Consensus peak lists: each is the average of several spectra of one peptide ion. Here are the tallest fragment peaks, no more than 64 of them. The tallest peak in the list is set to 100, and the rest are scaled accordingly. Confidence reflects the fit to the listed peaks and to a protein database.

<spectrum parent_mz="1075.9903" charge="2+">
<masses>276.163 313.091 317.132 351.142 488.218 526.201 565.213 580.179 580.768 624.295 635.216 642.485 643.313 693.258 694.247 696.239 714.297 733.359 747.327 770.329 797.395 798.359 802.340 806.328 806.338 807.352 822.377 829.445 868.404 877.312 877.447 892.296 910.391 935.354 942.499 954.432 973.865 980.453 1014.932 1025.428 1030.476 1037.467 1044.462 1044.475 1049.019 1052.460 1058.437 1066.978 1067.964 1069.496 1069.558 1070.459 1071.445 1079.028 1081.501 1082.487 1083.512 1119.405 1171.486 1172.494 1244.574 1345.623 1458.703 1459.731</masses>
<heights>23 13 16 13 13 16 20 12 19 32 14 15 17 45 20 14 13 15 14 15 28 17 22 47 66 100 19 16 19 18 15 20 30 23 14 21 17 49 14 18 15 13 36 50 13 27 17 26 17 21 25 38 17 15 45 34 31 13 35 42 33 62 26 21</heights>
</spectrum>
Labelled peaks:
- 276.163: y2-18
- 580.179: b6
- 624.295: y5
- 693.258: b7
- 806.338: b8
- 980.453: y9
- 1052.460: b10-18
- 1066.978: prec-18^2
- 1070.459: b10
- 1071.445: b10 M+1
- 1081.501: y10
- 1082.487: y10 M+1
- 1171.486: b11
- 1172.494: b11 M+1
- 1244.574: y11
- 1345.623: y12
- 1458.703: y13
First choice: GAGM[Oxidation]SC[Carbamidomethyl]IITYTPSTASQDFK (probable, 90%)
PTMs: oxidation on M4 and carbamidomethylation on C6 | Formula: C91H143N23O33S2 | Calculated monoisotopic mass: 2149.9660 Da | Matched intensity: 38% | Residues whose order the peaks leave open: G1-C6, P12-A15, S16-K20

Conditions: This sample is of Zea mays origin. Precursor fragmentation: CID.